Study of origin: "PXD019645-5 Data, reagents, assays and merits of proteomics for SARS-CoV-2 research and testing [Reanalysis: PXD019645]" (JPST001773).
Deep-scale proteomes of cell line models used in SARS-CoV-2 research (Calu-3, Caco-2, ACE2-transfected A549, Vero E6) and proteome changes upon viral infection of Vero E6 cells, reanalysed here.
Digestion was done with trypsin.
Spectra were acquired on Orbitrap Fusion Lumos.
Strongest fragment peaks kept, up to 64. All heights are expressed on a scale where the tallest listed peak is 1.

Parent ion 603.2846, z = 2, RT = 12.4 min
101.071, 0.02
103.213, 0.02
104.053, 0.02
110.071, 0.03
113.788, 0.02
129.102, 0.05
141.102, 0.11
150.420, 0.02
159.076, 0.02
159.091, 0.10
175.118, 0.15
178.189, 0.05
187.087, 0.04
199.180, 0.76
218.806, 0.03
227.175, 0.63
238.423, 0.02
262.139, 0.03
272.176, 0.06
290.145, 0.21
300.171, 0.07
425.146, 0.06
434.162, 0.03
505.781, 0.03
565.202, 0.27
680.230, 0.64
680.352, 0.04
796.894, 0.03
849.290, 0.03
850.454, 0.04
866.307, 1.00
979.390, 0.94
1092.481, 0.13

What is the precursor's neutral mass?
1204.555 Da, i.e. (m/z − 1.00728) × 2.

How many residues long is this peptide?
Length: 9 residues.

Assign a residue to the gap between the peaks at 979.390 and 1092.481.
Delta = 113.091; match: leucine or isoleucine (L/I) (residue mass 113.084).

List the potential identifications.
* LLLWDC(+57.02)DDR, 99%

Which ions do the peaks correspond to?
159.091: imm(W); 175.118: y1+; 199.180: a2+; 227.175: b2+; 272.176: int. LW-CO; 290.145: y2+; 300.171: int. LW; 425.146: y6-NH3++; 565.202: y4+; 680.230: y5+; 866.307: y6+; 979.390: y7+; 1092.481: y8+

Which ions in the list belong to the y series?
y1, y2, y4, y5, y6, y7 and y8.